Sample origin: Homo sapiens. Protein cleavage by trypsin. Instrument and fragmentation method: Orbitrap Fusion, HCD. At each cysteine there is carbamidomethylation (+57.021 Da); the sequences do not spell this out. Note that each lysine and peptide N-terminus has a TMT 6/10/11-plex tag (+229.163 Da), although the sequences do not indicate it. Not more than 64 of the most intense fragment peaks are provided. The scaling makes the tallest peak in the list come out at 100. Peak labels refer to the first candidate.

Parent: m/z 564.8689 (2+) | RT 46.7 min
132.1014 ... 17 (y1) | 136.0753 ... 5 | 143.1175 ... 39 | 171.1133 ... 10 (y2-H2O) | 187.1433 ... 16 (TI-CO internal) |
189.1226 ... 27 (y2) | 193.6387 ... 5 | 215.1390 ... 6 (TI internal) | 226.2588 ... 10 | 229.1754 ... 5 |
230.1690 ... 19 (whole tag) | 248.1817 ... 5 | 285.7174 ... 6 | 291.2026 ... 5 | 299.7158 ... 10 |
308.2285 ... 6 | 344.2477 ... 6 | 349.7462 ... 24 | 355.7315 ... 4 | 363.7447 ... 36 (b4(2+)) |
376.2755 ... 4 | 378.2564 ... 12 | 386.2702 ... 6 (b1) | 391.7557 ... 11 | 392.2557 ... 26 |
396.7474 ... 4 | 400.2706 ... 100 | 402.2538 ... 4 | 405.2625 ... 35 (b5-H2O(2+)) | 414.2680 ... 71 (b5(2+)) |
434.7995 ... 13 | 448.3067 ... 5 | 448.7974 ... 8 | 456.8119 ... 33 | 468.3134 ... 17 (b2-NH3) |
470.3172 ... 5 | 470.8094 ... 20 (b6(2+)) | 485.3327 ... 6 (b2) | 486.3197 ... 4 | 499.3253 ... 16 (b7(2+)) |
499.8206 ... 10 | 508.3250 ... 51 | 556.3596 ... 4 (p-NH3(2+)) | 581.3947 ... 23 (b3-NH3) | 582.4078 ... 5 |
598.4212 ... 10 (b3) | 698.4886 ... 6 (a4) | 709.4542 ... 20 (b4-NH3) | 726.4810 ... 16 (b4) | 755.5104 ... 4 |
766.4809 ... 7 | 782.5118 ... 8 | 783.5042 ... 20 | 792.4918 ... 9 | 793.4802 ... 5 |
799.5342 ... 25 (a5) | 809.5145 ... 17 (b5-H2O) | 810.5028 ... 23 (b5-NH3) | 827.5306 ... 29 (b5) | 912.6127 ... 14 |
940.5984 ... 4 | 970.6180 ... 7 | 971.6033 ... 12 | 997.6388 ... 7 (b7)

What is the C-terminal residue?
Leucine or isoleucine, i.e. L/I.

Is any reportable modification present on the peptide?
No modifications to list.

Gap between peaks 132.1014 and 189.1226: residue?
It works out to 57.0212, which fits glycine (G) (residue mass 57.0215).

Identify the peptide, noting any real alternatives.
RVLQTIGI
How sure: 99%
Alternatives: nothing close

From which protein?
Importin-9 (IPO9, Q96P70), residues 1034 to 1041.

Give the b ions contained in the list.
b1, b2, b3, b4, b5, b6 and b7.

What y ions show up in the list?
y1 and y2.